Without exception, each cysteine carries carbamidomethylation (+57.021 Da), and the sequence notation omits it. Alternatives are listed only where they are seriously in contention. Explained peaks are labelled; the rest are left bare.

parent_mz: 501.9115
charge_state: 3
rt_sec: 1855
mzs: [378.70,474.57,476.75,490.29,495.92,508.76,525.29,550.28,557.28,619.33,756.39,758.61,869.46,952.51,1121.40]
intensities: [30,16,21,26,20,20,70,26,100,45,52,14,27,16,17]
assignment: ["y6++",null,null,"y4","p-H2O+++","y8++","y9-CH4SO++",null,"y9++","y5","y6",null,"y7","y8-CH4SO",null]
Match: QFDPM[Oxidation]LHEAIMR
Certainty: 90%
Other contenders: none found
Mods: oxidation on M5; Formula: C65H102N18O19S2; Theoretical neutral mass: 1502.7010 Da; Error: +7.7 ppm; Explained intensity: 81%; Bond coverage: 6 of 11; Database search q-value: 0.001; Precursor neutral mass: 1502.713 Da; Order taken from the database: Q1-D3, A9-R12

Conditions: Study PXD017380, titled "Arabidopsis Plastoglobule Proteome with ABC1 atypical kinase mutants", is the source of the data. The origin of the sample is Arabidopsis thaliana. The study asks how loss of ABC1 atypical kinases changes the protein composition of chloroplast plastoglobules and thylakoids in Arabidopsis. Wild type and null mutants abc1k1, abc1k3 and abc1k6 were grown on soil, and plastoglobule and thylakoid proteins were separated on two gels (biological replicates). Each lane was cut into gel slices and analysed by label-free LC-MS/MS. Recorded for this sample: strain: Col-0; time: 2.5 weeks growth; medium: soil, 16 hour photoperiod. Proteins were cut into peptides with trypsin. Spectra were acquired on Q Exactive.